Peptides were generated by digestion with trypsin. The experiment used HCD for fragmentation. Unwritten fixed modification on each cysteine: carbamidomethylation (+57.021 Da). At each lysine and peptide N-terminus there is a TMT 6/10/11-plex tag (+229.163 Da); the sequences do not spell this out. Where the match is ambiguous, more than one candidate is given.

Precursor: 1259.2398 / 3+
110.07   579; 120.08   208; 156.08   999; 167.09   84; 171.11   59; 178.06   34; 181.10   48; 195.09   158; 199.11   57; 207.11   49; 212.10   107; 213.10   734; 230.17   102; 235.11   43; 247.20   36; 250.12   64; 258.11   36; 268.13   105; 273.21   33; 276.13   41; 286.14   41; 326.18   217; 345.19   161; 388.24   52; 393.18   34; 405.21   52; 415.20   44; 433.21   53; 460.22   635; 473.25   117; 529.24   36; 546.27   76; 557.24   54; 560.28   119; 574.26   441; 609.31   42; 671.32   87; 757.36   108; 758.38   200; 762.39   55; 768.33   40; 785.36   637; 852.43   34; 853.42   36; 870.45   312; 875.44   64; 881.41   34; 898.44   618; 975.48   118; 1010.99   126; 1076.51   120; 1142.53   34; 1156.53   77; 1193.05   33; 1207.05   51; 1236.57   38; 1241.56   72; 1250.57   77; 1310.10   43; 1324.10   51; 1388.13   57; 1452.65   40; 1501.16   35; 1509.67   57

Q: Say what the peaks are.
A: {"y1": 156.08, "y2": 213.10, "y3": 326.18, "y4": 473.25, "y5": 560.28, "y7": 758.38, "b1": 345.19, "b2": 460.22, "b3": 574.26, "b4": 671.32, "b5": 785.36, "b6": 898.44, "b11++": 762.39, "b13++": 875.44, "b15++": 975.48, "b16++": 1010.99, "b17++": 1076.51, "b18++": 1156.53, "b19++": 1207.05, "b20++": 1250.57, "b21++": 1324.10, "b22++": 1388.13, "b23++": 1452.65, "b24++": 1509.67, "y2-H2O": 195.09, "b3-NH3": 557.24, "b5-NH3": 768.33, "b6-NH3": 881.41, "b20-H2O++": 1241.56, "b24-NH3++": 1501.16, "a3": 546.27, "a5": 757.36, "a6": 870.45, "int(LG)": 171.11, "int(PT-H2O)": 181.10, "int(PT)": 199.11, "int(SF-CO)": 207.11, "int(NP)": 212.10, "int(SF)": 235.11, "int(QE)": 258.11, "int(PTS-H2O)": 268.13, "int(FQ)": 276.13, "int(PTS)": 286.14, "int(SFLG)": 405.21, "int(PTSF)": 433.21, "immonium H": 110.07, "immonium F": 120.08, "intact tag": 230.17}

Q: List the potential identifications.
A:
* DDNPNLPPFQRPEAEAMCTSFQENPTSFLGH: high

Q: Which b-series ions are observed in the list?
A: b1, b2, b3, b4, b5, b6, b11, b13, b15, b16, b17, b18, b19, b20, b21, b22, b23 and b24.